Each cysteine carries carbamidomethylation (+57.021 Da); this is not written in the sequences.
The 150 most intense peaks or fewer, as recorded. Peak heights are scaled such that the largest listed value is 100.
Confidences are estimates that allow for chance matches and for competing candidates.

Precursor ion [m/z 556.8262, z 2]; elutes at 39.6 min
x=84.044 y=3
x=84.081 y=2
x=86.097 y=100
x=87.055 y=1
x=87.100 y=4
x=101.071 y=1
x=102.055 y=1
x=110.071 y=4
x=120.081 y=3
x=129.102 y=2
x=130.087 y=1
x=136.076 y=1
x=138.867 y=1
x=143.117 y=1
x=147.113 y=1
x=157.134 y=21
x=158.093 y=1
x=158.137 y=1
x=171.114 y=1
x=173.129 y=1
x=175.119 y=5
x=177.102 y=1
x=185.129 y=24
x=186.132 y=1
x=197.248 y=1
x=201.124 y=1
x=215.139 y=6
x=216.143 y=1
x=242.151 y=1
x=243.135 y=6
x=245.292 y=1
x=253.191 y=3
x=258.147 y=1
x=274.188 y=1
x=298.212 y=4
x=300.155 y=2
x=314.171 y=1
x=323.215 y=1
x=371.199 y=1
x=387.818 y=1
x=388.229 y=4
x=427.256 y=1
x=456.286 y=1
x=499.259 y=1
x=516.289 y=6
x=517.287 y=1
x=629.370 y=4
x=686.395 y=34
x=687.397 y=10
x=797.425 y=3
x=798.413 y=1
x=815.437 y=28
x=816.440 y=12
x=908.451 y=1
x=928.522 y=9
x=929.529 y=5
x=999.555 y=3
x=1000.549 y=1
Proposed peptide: LAIEGLQNVR
Match confidence: secure
Monoisotopic mass: 1111.6350 Da; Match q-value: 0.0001; Protein: Ribulose-phosphate 3-epimerase (rpe, P56188); Protein positions: 204-213; Observed mass: 1111.638 Da; Order not fixed by the main ion series: none
Assignments: imm(L/I) at 86.097; y6 at 686.395; y7 at 815.437; b2 at 185.129; a2 at 157.134; y7 13C at 816.440; y6 13C at 687.397; y8 at 928.522; int IE at 243.135; y4 at 516.289; int IE-CO at 215.139; y1 at 175.119; y8 13C at 929.529; b3 at 298.212; imm(L/I) 13C at 87.100; y5 at 629.370; y3 at 388.229; y9 at 999.555; y7-H2O at 797.425; imm(E-H2O) at 84.044; int IEG at 300.155; y2 at 274.188; y3-NH3 at 371.199; a2 13C at 158.137; b2 13C at 186.132; y7-NH3 at 798.413; int AIE at 314.171; imm(Q) at 101.071; y4-NH3 at 499.259; imm(E) at 102.055; imm(N) at 87.055; b4 at 427.256; int GL at 171.114; int GL-CO at 143.117; y1-NH3 at 158.093; int IE-CO 13C at 216.143; int LQ at 242.151

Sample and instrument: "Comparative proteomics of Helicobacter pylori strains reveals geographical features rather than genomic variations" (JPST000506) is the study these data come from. Conditions of this sample: organism: Helicobacter pylori. The peptides result from digestion with trypsin.